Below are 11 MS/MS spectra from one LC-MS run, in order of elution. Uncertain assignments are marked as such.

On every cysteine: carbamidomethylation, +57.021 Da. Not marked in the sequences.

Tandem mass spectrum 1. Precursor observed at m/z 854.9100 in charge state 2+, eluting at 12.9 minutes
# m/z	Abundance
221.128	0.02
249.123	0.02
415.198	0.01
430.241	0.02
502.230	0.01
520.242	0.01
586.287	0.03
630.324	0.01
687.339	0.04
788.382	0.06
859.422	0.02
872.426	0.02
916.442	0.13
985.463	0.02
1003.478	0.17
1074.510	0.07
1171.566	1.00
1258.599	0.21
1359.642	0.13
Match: TFTTSPASGATGAEGTPR (0.99)
Precursor mass error: -0.6 ppm
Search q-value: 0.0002
Observed mass: 1707.805 Da
What each peak is:
| m/z | ion |
|---|---|
| 221.128 | a2 |
| 249.123 | b2 |
| 430.241 | y4 |
| 520.242 | b5-18 |
| 586.287 | y13(2+) |
| 630.324 | y6 |
| 687.339 | y7 |
| 788.382 | y8 |
| 859.422 | y9 |
| 916.442 | y10 |
| 985.463 | y11-18 |
| 1003.478 | y11 |
| 1074.510 | y12 |
| 1171.566 | y13 |
| 1258.599 | y14 |
| 1359.642 | y15 |

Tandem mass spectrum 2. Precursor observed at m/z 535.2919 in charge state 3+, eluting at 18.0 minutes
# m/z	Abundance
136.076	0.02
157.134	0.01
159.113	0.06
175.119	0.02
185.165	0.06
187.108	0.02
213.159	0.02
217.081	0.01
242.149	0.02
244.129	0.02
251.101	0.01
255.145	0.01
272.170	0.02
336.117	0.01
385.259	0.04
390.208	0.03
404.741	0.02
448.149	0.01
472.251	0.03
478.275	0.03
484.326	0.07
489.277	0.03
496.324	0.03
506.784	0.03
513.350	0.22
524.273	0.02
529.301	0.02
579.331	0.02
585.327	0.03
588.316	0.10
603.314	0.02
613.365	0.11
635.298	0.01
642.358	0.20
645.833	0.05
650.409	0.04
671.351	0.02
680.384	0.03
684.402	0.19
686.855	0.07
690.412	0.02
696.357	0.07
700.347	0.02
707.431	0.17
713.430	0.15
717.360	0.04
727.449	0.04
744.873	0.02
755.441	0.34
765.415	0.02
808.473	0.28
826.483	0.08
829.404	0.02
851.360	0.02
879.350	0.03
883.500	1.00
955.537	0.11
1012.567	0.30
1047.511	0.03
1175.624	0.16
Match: VLTDYGFTGHPLRK (0.99)
Precursor mass error: +1.3 ppm
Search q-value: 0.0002
Observed mass: 1602.854 Da
What each peak is:
| m/z | ion |
|---|---|
| 136.076 | immonium Y |
| 185.165 | a2 |
| 213.159 | b2 |
| 336.117 | int(DYG) |
| 404.741 | y7(2+) |
| 478.275 | y8(2+) |
| 496.324 | y4-17 |
| 506.784 | y9(2+) |
| 513.350 | y4 |
| 588.316 | y10(2+) |
| 645.833 | y11(2+) |
| 650.409 | y5 |
| 690.412 | y6-17 |
| 696.357 | y12(2+) |
| 707.431 | y6 |
| 808.473 | y7 |
| 955.537 | y8 |
| 1012.567 | y9 |
| 1175.624 | y10 |

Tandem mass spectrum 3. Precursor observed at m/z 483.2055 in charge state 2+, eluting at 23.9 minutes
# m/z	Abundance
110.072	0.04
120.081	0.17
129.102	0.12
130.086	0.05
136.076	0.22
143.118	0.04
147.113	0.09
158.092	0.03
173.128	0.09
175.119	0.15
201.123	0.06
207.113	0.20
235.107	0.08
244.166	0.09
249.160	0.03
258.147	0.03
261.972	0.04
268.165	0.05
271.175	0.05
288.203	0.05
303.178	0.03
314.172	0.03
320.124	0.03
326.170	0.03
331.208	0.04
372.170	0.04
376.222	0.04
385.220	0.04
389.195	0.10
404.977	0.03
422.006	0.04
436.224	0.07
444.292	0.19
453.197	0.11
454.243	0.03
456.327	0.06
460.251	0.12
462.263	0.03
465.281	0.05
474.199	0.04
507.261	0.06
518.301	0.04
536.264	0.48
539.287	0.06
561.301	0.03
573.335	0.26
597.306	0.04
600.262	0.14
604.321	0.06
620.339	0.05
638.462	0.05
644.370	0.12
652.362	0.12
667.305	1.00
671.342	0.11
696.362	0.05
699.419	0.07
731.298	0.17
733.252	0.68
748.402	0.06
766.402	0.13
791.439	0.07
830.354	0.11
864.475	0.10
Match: AYMFMM(+15.99)R (0.50); or AYMFM(+15.99)MR (0.45)
The site of the modification is ambiguous.
Observed mass: 964.396 Da
What each peak is, assuming the first:
| m/z | ion |
|---|---|
| 120.081 | immonium F |
| 136.076 | immonium Y |
| 158.092 | y1-17 |
| 175.119 | y1 |
| 207.113 | a2 |
| 235.107 | b2 |
| 389.195 | y3-64 |
| 453.197 | y3 |
| 474.199 | prec-18(2+) |
| 536.264 | y4-64 |
| 600.262 | y4 |
| 667.305 | y5-64 |
| 731.298 | y5 |

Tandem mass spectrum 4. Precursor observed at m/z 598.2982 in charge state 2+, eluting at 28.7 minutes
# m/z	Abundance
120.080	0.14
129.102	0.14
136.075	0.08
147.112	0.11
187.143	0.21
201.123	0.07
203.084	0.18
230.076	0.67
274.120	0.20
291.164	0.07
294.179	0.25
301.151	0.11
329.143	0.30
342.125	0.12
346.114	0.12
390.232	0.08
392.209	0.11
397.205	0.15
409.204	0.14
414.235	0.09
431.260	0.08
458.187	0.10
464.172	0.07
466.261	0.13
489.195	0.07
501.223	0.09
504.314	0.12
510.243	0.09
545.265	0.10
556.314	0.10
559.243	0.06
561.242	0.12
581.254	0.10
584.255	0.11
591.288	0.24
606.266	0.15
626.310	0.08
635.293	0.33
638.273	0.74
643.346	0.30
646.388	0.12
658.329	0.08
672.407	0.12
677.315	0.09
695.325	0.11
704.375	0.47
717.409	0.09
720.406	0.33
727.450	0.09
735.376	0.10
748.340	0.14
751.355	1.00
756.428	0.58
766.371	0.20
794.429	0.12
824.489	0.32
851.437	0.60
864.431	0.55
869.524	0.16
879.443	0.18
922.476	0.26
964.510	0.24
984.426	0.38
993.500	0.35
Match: MAAAFLCNAVK (0.99)
Precursor mass error: -5.9 ppm
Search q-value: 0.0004
Observed mass: 1194.582 Da
What each peak is:
| m/z | ion |
|---|---|
| 120.080 | immonium F |
| 129.102 | y1-18 |
| 147.112 | y1 |
| 203.084 | b2 |
| 274.120 | b3 |
| 346.114 | int(CNA) |
| 414.235 | y4-17 |
| 431.260 | y4 |
| 591.288 | y5 |
| 704.375 | y6 |
| 851.437 | y7 |
| 922.476 | y8 |
| 993.500 | y9 |

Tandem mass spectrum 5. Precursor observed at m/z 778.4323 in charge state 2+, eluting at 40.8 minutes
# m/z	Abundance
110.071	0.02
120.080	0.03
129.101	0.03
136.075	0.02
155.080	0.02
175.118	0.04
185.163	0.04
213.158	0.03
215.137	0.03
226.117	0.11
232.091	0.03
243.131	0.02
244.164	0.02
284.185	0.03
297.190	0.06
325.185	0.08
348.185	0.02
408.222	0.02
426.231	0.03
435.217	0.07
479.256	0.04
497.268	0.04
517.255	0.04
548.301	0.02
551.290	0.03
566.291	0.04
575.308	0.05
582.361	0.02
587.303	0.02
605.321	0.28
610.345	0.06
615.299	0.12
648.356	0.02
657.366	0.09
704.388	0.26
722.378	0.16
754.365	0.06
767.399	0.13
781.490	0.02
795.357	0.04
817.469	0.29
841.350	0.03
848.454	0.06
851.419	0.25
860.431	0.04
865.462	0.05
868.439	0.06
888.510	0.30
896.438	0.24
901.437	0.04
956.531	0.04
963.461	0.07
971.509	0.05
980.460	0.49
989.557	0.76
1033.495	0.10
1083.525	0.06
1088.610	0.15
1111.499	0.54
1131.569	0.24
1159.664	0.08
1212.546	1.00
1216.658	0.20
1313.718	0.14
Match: LEPGAVTALVGLSGSGK (0.99)
Precursor mass error: -7.5 ppm
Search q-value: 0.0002
Observed mass: 1554.850 Da
What each peak is:
| m/z | ion |
|---|---|
| 129.101 | y1-18 |
| 215.137 | a2 |
| 226.117 | int(PGA) |
| 232.091 | int(SGS) |
| 243.131 | b2 |
| 325.185 | int(PGAV) |
| 348.185 | y4 |
| 426.231 | int(PGAVT) |
| 435.217 | y5 |
| 497.268 | int(PGAVTA) |
| 548.301 | y6 |
| 587.303 | y7-18 |
| 605.321 | y7 |
| 648.356 | y15-18(2+) |
| 657.366 | y15(2+) |
| 704.388 | y8 |
| 817.469 | y9 |
| 888.510 | y10 |
| 989.557 | y11 |
| 1088.610 | y12 |
| 1159.664 | y13 |
| 1313.718 | y15 |

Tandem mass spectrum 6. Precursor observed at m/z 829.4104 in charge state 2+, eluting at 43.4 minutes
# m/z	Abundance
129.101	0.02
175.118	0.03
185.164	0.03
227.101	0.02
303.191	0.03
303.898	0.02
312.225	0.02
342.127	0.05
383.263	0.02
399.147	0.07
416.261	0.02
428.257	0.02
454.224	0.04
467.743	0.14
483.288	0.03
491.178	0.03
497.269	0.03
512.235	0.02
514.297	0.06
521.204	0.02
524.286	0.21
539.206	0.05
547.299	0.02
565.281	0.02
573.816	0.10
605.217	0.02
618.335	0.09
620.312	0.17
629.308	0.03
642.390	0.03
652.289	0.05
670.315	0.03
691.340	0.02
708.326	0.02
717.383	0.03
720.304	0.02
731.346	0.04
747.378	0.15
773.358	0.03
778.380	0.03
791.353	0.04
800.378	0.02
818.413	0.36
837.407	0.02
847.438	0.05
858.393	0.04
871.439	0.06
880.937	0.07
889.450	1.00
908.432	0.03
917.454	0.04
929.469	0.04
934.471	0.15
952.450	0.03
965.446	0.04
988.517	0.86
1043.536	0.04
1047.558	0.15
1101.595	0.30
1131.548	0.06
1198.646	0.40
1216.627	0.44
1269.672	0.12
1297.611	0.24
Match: SAGPEDLVAAEAMLQR (0.99)
Precursor mass error: -4.7 ppm
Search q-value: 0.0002
Observed mass: 1656.806 Da
What each peak is:
| m/z | ion |
|---|---|
| 175.118 | y1 |
| 227.101 | int(PE) |
| 342.127 | int(PED) |
| 399.147 | int(GPED) |
| 416.261 | y3 |
| 539.206 | b6-18 |
| 547.299 | y4 |
| 618.335 | y5 |
| 652.289 | b7-18 |
| 747.378 | y6 |
| 818.413 | y7 |
| 871.439 | y8-18 |
| 889.450 | y8 |
| 988.517 | y9 |
| 1101.595 | y10 |
| 1216.627 | y11 |

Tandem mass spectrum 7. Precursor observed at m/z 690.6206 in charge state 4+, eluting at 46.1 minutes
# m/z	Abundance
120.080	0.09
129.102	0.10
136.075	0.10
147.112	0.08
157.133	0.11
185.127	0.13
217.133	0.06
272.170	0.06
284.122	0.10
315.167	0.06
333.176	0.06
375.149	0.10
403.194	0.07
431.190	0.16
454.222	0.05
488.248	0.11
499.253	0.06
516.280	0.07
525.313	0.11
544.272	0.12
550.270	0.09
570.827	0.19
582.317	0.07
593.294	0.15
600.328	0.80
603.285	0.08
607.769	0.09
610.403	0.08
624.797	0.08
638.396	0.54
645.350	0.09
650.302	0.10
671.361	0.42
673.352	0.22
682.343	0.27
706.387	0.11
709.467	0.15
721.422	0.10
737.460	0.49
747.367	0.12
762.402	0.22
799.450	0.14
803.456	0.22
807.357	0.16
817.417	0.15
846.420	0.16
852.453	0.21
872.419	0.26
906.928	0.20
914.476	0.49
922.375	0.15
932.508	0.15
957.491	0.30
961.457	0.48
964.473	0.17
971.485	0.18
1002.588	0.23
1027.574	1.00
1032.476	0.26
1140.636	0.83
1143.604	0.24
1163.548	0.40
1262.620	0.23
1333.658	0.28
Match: RASPLLVPLASSSFAVLKDEENPYR (0.90)
Precursor mass error: -4.4 ppm
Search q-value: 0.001
Observed mass: 2758.453 Da
What each peak is:
| m/z | ion |
|---|---|
| 120.080 | immonium F |
| 136.075 | immonium Y |
| 525.313 | b5 |
| 638.396 | b6 |
| 709.467 | a7 |
| 737.460 | b7 |
| 807.357 | y6 |
| 906.928 | y16(2+) |
| 922.375 | y7 |
| 1032.476 | y8-18 |
| 1163.548 | y9 |
| 1262.620 | y10 |
| 1333.658 | y11 |

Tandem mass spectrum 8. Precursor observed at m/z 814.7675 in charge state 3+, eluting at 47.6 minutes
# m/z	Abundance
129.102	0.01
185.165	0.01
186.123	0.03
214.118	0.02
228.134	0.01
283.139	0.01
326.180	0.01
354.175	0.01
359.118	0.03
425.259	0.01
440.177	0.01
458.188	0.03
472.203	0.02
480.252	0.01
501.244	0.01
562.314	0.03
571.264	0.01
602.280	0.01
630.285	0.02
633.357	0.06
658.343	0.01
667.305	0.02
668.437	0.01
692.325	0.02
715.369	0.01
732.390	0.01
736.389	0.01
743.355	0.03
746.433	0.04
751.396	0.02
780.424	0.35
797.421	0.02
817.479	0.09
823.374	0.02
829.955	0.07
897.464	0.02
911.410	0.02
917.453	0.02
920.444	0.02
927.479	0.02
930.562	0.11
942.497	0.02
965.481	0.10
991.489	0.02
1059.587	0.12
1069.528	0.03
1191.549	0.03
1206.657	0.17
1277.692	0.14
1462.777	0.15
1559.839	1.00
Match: NVLDDGAVVPGGAAFEIALAHHLR (0.99)
Precursor mass error: -0.4 ppm
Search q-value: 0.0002
Observed mass: 2441.281 Da
What each peak is:
| m/z | ion |
|---|---|
| 186.123 | a2 |
| 214.118 | b2 |
| 228.134 | int(GAV) |
| 283.139 | int(PGGA) |
| 354.175 | int(PGGAA) |
| 359.118 | int(DDGA) |
| 425.259 | y3 |
| 501.244 | int(PGGAAF) |
| 562.314 | y4 |
| 633.357 | y5 |
| 667.305 | b7-18 |
| 746.433 | y6 |
| 780.424 | y15(2+) |
| 817.479 | y7 |
| 829.955 | y16(2+) |
| 930.562 | y8 |
| 1059.587 | y9 |
| 1069.528 | b22-17(2+) |
| 1206.657 | y10 |
| 1277.692 | y11 |
| 1462.777 | y14 |
| 1559.839 | y15 |

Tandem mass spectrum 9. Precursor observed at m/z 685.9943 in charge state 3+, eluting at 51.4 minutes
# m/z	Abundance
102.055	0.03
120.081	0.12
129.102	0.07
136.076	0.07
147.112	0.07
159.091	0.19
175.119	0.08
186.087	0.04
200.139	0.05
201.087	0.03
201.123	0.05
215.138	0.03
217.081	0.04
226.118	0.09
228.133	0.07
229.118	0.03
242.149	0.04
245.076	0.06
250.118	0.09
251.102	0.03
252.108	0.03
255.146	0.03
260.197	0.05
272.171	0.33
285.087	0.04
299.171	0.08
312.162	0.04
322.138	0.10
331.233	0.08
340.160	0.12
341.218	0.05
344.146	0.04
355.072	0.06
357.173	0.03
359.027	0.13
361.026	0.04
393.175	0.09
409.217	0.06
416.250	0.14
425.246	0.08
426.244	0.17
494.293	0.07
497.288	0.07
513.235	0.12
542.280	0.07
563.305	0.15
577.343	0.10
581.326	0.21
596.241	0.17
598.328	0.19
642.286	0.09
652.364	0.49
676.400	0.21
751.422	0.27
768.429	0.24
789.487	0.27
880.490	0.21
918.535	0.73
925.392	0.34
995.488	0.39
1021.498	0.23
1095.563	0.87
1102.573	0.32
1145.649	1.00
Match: QGLMTQSEWDEVASYALK (0.99)
Precursor mass error: -0.4 ppm
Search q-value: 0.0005
Observed mass: 2054.961 Da
What each peak is:
| m/z | ion |
|---|---|
| 102.055 | immonium E |
| 129.102 | y1-18 |
| 136.076 | immonium Y |
| 147.112 | y1 |
| 159.091 | immonium W |
| 186.087 | b2 |
| 260.197 | y2 |
| 299.171 | b3 |
| 322.138 | int(ASY) |
| 331.233 | y3 |
| 344.146 | int(DEV) |
| 393.175 | int(ASYA) |
| 494.293 | y4 |
| 581.326 | y5 |
| 642.286 | b6-17 |
| 652.364 | y6 |
| 751.422 | y7 |
| 880.490 | y8 |
| 995.488 | y9 |

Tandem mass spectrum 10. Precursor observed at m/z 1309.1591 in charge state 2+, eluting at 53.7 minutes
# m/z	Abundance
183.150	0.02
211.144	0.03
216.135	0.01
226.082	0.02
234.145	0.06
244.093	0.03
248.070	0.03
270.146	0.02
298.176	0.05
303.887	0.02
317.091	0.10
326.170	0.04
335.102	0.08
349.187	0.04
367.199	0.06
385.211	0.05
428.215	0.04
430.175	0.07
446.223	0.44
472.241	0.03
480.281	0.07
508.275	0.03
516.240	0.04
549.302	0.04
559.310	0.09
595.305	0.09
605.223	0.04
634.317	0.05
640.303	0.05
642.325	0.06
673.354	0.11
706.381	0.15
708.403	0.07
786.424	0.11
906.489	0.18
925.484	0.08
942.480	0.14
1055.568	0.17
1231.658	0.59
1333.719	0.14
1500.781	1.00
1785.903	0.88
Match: SCSLPLSSPSTPATPIDSLFLPDSK (0.90)
Precursor mass error: +1.7 ppm
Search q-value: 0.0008
Observed mass: 2616.304 Da
What each peak is:
| m/z | ion |
|---|---|
| 183.150 | int(LP-28) |
| 211.144 | int(LP) |
| 216.135 | y2-18 |
| 234.145 | y2 |
| 248.070 | b2 |
| 270.146 | int(TPA) |
| 298.176 | int(SLP) |
| 317.091 | b3-18 |
| 326.170 | int(PID) |
| 335.102 | b3 |
| 367.199 | int(PATP) |
| 428.215 | y4-18 |
| 430.175 | b4-18 |
| 446.223 | y4 |
| 480.281 | int(PATPI) |
| 559.310 | y5 |
| 595.305 | int(PATPID) |
| 640.303 | b6-18 |
| 673.354 | int(PIDSLF) |
| 706.381 | y6 |
| 906.489 | y8 |
| 1231.658 | y11 |
| 1500.781 | y14 |
| 1785.903 | y17 |

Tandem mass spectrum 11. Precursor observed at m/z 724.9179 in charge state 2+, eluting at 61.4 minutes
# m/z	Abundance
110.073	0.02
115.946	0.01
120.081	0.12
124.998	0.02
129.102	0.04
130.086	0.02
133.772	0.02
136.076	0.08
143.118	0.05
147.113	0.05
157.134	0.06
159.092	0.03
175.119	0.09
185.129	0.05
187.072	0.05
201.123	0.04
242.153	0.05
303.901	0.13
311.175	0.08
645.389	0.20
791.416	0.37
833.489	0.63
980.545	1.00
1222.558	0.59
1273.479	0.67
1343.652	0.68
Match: ALGNLFPTLFLSR (0.90)
Precursor mass error: +1.7 ppm
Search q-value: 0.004
Observed mass: 1447.821 Da
What each peak is:
| m/z | ion |
|---|---|
| 120.081 | immonium F |
| 157.134 | a2 |
| 175.119 | y1 |
| 185.129 | b2 |
| 242.153 | b3 |
| 833.489 | y7 |
| 980.545 | y8 |

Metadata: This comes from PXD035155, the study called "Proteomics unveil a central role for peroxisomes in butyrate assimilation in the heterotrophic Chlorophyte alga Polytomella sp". The sample was taken from Polytomella sp. SAG 198.80. The sample: strain: SAG 198.80; material: cells; medium: HAP medium with acetate (1 gC/L); time: exponential growth phase. Cleavage enzyme: trypsin. Spectra from Q Exactive HF.